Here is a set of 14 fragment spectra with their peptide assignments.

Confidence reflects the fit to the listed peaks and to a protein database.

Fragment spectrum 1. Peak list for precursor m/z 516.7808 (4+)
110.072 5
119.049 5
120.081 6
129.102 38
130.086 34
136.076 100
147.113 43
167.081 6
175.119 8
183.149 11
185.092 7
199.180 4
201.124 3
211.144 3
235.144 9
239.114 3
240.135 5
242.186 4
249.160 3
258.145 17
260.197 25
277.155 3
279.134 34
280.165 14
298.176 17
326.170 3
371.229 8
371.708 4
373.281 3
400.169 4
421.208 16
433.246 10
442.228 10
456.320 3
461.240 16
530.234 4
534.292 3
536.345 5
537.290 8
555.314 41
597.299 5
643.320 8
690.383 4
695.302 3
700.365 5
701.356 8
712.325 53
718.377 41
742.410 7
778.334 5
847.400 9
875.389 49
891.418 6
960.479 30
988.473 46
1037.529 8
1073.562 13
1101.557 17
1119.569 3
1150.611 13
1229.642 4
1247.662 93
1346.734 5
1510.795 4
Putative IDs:
1. KEPSLYVPIDRDDYLLK	99%
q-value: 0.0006
Observed mass: 2063.094 Da
Peak annotations: {"y1-18": 129.102, "y1-17": 130.086, "imm Y": 136.076, "y1": 147.113, "internal PS-18": 167.081, "internal PI-28": 183.149, "internal PS": 185.092, "internal SL": 201.124, "internal PI": 211.144, "b2-18": 240.135, "y2-18": 242.186, "internal LY-28": 249.160, "b2": 258.145, "y2": 260.197, "internal LY": 277.155, "internal PSL-18": 280.165, "internal PSL": 298.176, "internal PID": 326.170, "y3": 373.281, "b4": 442.228, "internal PSLY": 461.240, "y4": 536.345, "b5": 555.314, "internal PIDRD": 597.299, "a6": 690.383, "b6-18": 700.365, "b6-17": 701.356, "internal PIDRDD": 712.325, "b6": 718.377, "y8": 1037.529, "y9": 1150.611, "y10-18": 1229.642, "y10": 1247.662, "y11": 1346.734}

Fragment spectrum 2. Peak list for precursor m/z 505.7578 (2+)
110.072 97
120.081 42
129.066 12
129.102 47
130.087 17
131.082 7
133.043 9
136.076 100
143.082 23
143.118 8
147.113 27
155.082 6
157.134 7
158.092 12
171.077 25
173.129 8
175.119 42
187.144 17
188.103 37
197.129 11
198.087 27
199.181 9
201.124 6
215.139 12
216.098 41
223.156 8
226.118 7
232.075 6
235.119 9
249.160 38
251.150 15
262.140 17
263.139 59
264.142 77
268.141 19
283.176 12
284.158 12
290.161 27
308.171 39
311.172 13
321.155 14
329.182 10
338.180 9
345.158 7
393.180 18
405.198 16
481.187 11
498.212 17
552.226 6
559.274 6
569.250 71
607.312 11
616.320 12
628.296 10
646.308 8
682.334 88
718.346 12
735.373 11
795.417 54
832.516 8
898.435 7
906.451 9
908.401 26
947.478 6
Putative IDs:
1. NTLLAC[+57.0215]YR	99%
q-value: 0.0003
Observed mass: 1009.501 Da
Peak annotations: {"imm C(cam)": 133.043, "imm Y": 136.076, "y1-17": 158.092, "y1": 175.119, "a2": 188.103, "b2-18": 198.087, "b2": 216.098, "b3-18": 311.172, "y2-17": 321.155, "b3": 329.182, "y2": 338.180, "internal LAC[+57.0215]": 345.158, "y3-17": 481.187, "y3": 498.212, "y4-17": 552.226, "y4": 569.250, "y5": 682.334, "y6": 795.417}

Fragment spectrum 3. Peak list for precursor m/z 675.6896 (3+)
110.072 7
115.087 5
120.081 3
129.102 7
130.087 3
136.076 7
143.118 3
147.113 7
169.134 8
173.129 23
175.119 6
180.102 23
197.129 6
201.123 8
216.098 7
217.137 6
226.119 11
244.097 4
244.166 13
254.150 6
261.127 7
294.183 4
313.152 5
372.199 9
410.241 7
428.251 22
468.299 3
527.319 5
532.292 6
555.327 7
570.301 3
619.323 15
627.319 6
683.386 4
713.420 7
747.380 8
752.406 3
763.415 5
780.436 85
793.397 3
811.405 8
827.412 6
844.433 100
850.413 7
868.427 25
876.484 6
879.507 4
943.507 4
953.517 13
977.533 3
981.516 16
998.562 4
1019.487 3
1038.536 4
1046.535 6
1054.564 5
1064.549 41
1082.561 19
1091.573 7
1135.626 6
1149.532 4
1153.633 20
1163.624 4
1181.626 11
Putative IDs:
1. SQRPTGPSGLTVPQSPM[+15.9949]LR	99%
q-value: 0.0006
Observed mass: 2024.047 Da
Peak annotations: {"internal VP-28": 169.134, "internal TV-28": 173.129, "y1": 175.119, "internal VP": 197.129, "internal TV": 201.123, "b2": 216.098, "internal PQ": 226.119, "internal M[+15.9949]L": 261.127, "internal PQS": 313.152, "b3": 372.199, "y4": 532.292, "y5-64": 555.327, "b5": 570.301, "y5": 619.323, "b6": 627.319, "y6-64": 683.386, "y6": 747.380, "y7-64": 780.436, "b8-18": 793.397, "b8": 811.405, "y7-17": 827.412, "y7": 844.433, "b9-18": 850.413, "b9": 868.427, "y8-64": 879.507, "y8": 943.507, "a10": 953.517, "b10": 981.516, "a11": 1054.564, "b11-18": 1064.549, "b11": 1082.561, "a12": 1153.633, "b12-18": 1163.624, "b12": 1181.626}

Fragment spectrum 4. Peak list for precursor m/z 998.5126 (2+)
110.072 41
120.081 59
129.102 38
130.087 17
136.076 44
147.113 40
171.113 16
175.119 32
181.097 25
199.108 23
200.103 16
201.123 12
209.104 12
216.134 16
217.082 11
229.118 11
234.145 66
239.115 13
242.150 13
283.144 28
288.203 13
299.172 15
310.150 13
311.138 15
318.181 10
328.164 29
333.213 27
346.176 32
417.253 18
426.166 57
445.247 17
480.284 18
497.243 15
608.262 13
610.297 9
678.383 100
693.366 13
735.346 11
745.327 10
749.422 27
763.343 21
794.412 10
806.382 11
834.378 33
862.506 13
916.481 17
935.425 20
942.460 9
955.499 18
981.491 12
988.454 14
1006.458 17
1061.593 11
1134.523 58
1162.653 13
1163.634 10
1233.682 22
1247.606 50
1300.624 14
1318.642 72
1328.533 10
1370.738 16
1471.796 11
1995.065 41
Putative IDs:
1. YFDVTHATAQLAPTFVSK	99%
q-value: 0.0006
Observed mass: 1995.011 Da
Peak annotations: {"imm H": 110.072, "imm F": 120.081, "y1-18": 129.102, "y1-17": 130.087, "imm Y": 136.076, "y1": 147.113, "internal PT-28": 171.113, "internal PT-18": 181.097, "internal PT": 199.108, "internal AQ": 200.103, "internal VT": 201.123, "internal HA": 209.104, "y2-18": 216.134, "y2": 234.145, "internal TH": 239.115, "internal QL": 242.150, "a2": 283.144, "internal THA": 310.150, "b2": 311.138, "internal PTF-18": 328.164, "y3": 333.213, "internal PTF": 346.176, "b3": 426.166, "internal PTFV": 445.247, "y4": 480.284, "y6": 678.383, "a6": 735.346, "b6-18": 745.327, "y7": 749.422, "b6": 763.343, "a7": 806.382, "b7": 834.378, "y8": 862.506, "b8": 935.425, "b9-18": 988.454, "b9": 1006.458, "y10": 1061.593, "b10": 1134.523, "y11": 1162.653, "y12": 1233.682, "b11": 1247.606, "b12-18": 1300.624, "b12": 1318.642, "y13": 1370.738, "y14": 1471.796}

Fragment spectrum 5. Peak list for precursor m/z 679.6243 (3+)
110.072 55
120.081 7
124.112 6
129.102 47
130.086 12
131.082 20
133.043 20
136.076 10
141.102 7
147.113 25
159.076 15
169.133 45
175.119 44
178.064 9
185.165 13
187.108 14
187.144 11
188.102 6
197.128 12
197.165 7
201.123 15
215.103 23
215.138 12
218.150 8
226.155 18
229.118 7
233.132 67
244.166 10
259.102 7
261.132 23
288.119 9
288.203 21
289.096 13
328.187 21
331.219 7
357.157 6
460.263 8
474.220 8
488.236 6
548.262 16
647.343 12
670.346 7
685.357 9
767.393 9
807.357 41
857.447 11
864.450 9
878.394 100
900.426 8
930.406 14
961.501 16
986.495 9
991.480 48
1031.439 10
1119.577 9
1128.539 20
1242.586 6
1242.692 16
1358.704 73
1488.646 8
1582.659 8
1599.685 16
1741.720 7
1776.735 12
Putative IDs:
1. M[+15.9949]LC[+57.0215]QMDNHLAC[+57.0215]VNC[+57.0215]VR	98%
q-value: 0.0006
Observed mass: 2035.851 Da
Peak annotations: {"imm H": 110.072, "imm C(cam)": 133.043, "y1": 175.119, "b2-64": 197.128, "a2": 233.132, "b3-64": 357.157, "y4": 548.262, "y6": 807.357, "y7": 878.394, "y8": 991.480, "y9": 1128.539, "y10": 1242.586, "y12": 1488.646, "y13-17": 1599.685, "y14": 1776.735}

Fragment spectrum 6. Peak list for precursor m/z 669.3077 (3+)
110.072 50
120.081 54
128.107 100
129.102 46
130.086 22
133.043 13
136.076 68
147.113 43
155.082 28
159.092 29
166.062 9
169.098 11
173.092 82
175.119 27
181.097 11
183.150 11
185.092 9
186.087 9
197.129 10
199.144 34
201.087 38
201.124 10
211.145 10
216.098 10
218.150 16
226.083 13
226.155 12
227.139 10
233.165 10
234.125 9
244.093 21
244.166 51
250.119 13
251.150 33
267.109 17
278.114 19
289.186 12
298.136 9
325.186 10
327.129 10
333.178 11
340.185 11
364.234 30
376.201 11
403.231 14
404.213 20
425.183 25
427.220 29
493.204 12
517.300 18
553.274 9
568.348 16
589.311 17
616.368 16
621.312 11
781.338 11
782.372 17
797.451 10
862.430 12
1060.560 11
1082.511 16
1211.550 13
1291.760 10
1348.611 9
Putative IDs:
1. AENETIHEGYC[+57.0215]LWNAAK	99%
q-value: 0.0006
Observed mass: 2004.901 Da
Peak annotations: {"imm H": 110.072, "y1-18": 129.102, "y1-17": 130.086, "imm C(cam)": 133.043, "imm Y": 136.076, "y1": 147.113, "imm W": 159.092, "a2": 173.092, "b2": 201.087, "y2-17": 201.124, "y2": 218.150, "y3": 289.186, "y4": 403.231, "y5": 589.311, "y7": 862.430, "y9": 1082.511, "y10": 1211.550, "y11": 1348.611}

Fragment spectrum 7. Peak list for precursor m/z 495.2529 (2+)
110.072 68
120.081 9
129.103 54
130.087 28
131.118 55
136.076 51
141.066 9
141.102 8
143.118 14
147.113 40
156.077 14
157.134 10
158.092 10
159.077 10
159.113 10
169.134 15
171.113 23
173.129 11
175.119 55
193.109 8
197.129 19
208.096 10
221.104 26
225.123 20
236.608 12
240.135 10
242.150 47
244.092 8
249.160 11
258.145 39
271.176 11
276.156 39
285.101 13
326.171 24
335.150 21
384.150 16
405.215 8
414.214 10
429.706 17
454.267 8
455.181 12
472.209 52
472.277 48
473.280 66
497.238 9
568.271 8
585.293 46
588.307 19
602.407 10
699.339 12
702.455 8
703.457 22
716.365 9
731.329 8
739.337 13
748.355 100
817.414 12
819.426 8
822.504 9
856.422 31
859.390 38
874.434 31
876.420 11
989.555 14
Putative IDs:
1. LQYLHC[+57.0215]R	99%
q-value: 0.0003
Observed mass: 988.491 Da
Peak annotations: {"imm H": 110.072, "imm Y": 136.076, "y1-17": 158.092, "y1": 175.119, "b2-17": 225.123, "b2": 242.150, "y2": 335.150, "b3": 405.215, "internal YLH": 414.214, "y3-17": 455.181, "y3": 472.209, "y4-17": 568.271, "y4": 585.293, "y5-17": 731.329, "y5": 748.355, "y6-17": 859.390, "y6": 876.420}

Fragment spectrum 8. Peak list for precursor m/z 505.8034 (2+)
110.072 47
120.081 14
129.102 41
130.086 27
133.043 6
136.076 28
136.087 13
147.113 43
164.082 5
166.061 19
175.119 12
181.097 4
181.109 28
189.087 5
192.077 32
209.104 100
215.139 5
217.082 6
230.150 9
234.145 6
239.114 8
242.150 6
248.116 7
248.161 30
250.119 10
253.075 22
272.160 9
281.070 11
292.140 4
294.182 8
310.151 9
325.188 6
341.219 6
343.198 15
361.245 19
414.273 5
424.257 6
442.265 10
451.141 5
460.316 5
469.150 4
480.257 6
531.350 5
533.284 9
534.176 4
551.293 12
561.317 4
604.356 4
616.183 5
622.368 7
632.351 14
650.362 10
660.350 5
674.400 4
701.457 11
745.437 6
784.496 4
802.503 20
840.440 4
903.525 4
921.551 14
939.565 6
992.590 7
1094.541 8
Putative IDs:
1. AHTGLAVLTK	99%
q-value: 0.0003
Observed mass: 1009.592 Da
Peak annotations: {"imm H": 110.072, "y1-18": 129.102, "y1-17": 130.086, "y1": 147.113, "a2": 181.109, "b2": 209.104, "internal LT": 215.139, "y2-18": 230.150, "internal HT": 239.114, "internal GLA": 242.150, "y2": 248.161, "internal TGL": 272.160, "b3-18": 292.140, "b3": 310.151, "internal GLAV": 341.219, "internal TGLA": 343.198, "y3": 361.245, "y4": 460.316, "b5": 480.257, "y5": 531.350, "b6-18": 533.284, "b6": 551.293, "a7": 622.368, "b7-18": 632.351, "b7": 650.362, "y7": 701.457, "b8-18": 745.437, "y8-18": 784.496, "y8": 802.503, "y9-18": 921.551, "y9": 939.565}

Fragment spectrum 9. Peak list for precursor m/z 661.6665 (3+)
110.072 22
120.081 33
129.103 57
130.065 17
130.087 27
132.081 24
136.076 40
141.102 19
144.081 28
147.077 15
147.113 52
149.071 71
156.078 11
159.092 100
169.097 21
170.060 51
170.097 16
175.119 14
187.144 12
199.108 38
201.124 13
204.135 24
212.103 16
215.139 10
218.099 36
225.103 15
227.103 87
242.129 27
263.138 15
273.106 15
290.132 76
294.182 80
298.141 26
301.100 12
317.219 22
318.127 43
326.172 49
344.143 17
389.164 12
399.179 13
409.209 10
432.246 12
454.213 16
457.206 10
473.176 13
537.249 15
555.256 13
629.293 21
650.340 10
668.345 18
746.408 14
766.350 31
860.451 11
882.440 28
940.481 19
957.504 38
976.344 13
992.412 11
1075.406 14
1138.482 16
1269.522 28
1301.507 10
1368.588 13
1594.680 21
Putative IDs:
1. GSPPC[+57.0215]VTLVDPNTNVDIGK	90%
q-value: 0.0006
Observed mass: 1981.978 Da
Peak annotations: {"y1-18": 129.103, "y1-17": 130.087, "y1": 147.113, "y2": 204.135, "y3": 317.219, "y4": 432.246, "y7": 746.408, "y8": 860.451, "y9-17": 940.481, "y9": 957.504}

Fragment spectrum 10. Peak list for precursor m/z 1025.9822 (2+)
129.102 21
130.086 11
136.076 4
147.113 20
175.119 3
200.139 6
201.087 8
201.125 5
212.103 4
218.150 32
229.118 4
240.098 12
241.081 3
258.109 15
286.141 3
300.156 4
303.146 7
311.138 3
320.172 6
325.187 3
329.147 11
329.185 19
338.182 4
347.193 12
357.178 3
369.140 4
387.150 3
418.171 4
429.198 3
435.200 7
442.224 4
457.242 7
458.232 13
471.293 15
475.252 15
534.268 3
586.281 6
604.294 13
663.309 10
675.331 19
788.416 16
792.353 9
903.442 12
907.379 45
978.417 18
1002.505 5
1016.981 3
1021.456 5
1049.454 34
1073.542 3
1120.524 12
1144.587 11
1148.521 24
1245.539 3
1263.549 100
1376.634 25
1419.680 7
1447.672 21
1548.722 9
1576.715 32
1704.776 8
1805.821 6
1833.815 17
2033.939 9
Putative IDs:
1. YRDVEEDAAVDIAEQEAK	99%
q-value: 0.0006
Observed mass: 2049.950 Da
Peak annotations: {"y1-18": 129.102, "y1-17": 130.086, "imm Y": 136.076, "y1": 147.113, "y2-18": 200.139, "internal AE": 201.087, "y2-17": 201.125, "y2": 218.150, "internal VE": 229.118, "internal EQ-18": 240.098, "internal EQ": 258.109, "internal AVD": 286.141, "internal DIA": 300.156, "b2-17": 303.146, "internal AEQ-18": 311.138, "b2": 320.172, "internal AEQ": 329.147, "y3-18": 329.185, "y3": 347.193, "internal DAAV": 357.178, "internal EQE-18": 369.140, "internal EQE": 387.150, "b3-17": 418.171, "internal DIAE": 429.198, "b3": 435.200, "y4-18": 457.242, "y4": 475.252, "b4": 534.268, "y5-18": 586.281, "y5": 604.294, "b5": 663.309, "y6": 675.331, "y7": 788.416, "b6": 792.353, "y8": 903.442, "b7": 907.379, "b8": 978.417, "y9": 1002.505, "p-18^2+": 1016.981, "a9": 1021.456, "b9": 1049.454, "y10": 1073.542, "a10": 1120.524, "y11": 1144.587, "b10": 1148.521, "b11-18": 1245.539, "b11": 1263.549, "b12": 1376.634, "a13": 1419.680, "b13": 1447.672, "a14": 1548.722, "b14": 1576.715, "b15": 1704.776, "a16": 1805.821, "b16": 1833.815}

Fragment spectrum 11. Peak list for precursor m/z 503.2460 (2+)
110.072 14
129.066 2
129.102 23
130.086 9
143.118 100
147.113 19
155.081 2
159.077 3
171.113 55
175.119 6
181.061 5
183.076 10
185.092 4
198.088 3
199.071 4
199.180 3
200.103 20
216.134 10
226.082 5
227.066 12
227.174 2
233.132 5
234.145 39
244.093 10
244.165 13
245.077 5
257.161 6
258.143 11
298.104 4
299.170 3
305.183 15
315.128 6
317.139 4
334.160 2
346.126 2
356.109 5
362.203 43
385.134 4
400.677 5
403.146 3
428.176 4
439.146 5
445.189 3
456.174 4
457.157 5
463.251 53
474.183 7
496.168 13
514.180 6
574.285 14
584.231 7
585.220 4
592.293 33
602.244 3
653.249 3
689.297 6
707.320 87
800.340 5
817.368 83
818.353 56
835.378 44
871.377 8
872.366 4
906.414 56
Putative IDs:
1. VAQDETGASK	99%
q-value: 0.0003
Observed mass: 1004.477 Da
Peak annotations: {"internal GA": 129.066, "y1-18": 129.102, "y1-17": 130.086, "a2": 143.118, "y1": 147.113, "internal TG": 159.077, "b2": 171.113, "internal AQ": 200.103, "y2-18": 216.134, "internal DE-18": 227.066, "y2": 234.145, "internal QD": 244.093, "internal DE": 245.077, "b3": 299.170, "y3": 305.183, "internal AQD": 315.128, "internal DET": 346.126, "y4": 362.203, "internal DETG": 403.146, "y5": 463.251, "internal QDET": 474.183, "y6-18": 574.285, "y6": 592.293, "y7": 707.320, "y8-18": 817.368, "y8-17": 818.353, "y8": 835.378, "y9": 906.414}

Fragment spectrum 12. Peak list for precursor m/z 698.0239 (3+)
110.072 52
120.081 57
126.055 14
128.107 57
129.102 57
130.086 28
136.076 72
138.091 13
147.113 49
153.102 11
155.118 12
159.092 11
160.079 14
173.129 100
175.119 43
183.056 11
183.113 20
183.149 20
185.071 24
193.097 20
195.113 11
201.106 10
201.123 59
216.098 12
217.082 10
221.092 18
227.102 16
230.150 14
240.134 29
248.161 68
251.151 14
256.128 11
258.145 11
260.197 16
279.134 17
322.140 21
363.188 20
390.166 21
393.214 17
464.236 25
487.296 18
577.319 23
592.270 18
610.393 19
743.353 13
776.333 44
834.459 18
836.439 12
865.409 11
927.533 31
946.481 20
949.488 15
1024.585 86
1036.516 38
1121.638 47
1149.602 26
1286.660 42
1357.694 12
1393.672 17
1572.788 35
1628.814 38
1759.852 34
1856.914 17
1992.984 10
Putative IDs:
1. VTGYVSQAHLSDSGILTDTK	99%
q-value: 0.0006
Observed mass: 2091.050 Da
Peak annotations: {"imm H": 110.072, "y1-18": 129.102, "y1-17": 130.086, "imm Y": 136.076, "y1": 147.113, "a2": 173.129, "b2-18": 183.113, "internal GY-28": 193.097, "b2": 201.123, "internal SQ": 216.098, "internal TD": 217.082, "internal GY": 221.092, "a3": 230.150, "b3-18": 240.134, "y2": 248.161, "internal HL": 251.151, "b3": 258.145, "internal TGY": 322.140, "y3": 363.188, "y4": 464.236, "y5": 577.319, "y8": 834.459, "y16^2+": 836.439, "y18^2+": 946.481, "y9": 949.488, "y10": 1036.516, "y11": 1149.602, "y12": 1286.660, "y13": 1357.694, "y15": 1572.788, "y19": 1992.984}

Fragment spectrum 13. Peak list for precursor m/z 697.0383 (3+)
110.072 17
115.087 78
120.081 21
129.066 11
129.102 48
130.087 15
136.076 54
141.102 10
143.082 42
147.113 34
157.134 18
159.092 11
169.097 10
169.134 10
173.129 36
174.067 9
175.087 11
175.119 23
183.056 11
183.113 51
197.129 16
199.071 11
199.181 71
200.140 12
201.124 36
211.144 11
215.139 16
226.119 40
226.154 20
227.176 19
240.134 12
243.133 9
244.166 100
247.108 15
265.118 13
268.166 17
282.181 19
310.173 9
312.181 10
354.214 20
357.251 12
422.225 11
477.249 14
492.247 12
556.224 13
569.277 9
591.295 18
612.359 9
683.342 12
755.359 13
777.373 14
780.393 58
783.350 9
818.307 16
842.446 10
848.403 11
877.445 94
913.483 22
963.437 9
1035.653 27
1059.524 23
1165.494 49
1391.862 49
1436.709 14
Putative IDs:
1. VTVPQKPVYEAPPPEFYK	90%
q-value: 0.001
Observed mass: 2088.093 Da
Peak annotations: {"imm F": 120.081, "y1-18": 129.102, "y1-17": 130.087, "imm Y": 136.076, "y1": 147.113, "a2": 173.129, "b2-18": 183.113, "b2": 201.124, "b3-18": 282.181, "y2": 310.173, "internal PQK": 354.214, "y5": 683.342, "y6": 780.393, "y7": 877.445, "y9-18": 1059.524, "y12": 1436.709}

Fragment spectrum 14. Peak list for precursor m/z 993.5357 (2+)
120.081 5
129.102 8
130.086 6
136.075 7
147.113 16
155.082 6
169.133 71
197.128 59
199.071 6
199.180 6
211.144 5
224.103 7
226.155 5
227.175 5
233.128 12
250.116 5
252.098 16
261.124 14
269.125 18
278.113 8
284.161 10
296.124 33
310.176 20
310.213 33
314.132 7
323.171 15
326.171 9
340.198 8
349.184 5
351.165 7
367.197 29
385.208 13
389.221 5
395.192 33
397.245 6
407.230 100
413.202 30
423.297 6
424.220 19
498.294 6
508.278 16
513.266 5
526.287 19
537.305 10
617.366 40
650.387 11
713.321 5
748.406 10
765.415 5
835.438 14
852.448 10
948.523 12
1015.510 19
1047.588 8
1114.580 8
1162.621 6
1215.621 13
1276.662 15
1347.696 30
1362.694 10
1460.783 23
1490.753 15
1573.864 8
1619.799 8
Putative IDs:
1. ESPVIIANDVLSMPIPYK	99%
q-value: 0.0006
Observed mass: 1985.057 Da
Peak annotations: {"y1-18": 129.102, "y1-17": 130.086, "imm Y": 136.075, "y1": 147.113, "internal PV-28": 169.133, "internal PV": 197.128, "b2-18": 199.071, "internal II-28": 199.180, "internal PI": 211.144, "internal II": 227.175, "internal PY-28": 233.128, "internal PY": 261.124, "internal SPV": 284.161, "b3-18": 296.124, "y2": 310.176, "internal PVI": 310.213, "b3": 314.132, "a4": 385.208, "y3-18": 389.221, "b4-18": 395.192, "internal SPVI": 397.245, "y3": 407.230, "b4": 413.202, "internal PVII": 423.297, "a5": 498.294, "b5-18": 508.278, "b5": 526.287, "y5": 617.366, "y6": 748.406, "y7": 835.438, "y8": 948.523, "y9": 1047.588, "y10": 1162.621, "y11": 1276.662, "y12": 1347.696, "y13": 1460.783, "y14": 1573.864}

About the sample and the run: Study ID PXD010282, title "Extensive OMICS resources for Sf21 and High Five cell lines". Species in the dataset: Spodoptera frugiperda and Trichoplusia ni. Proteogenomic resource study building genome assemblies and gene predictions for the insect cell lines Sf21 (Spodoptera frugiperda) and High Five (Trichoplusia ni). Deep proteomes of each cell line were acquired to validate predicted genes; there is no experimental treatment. Proteins were digested with trypsin. Fragments with a clear isotope pattern were recalculated as singly charged ions.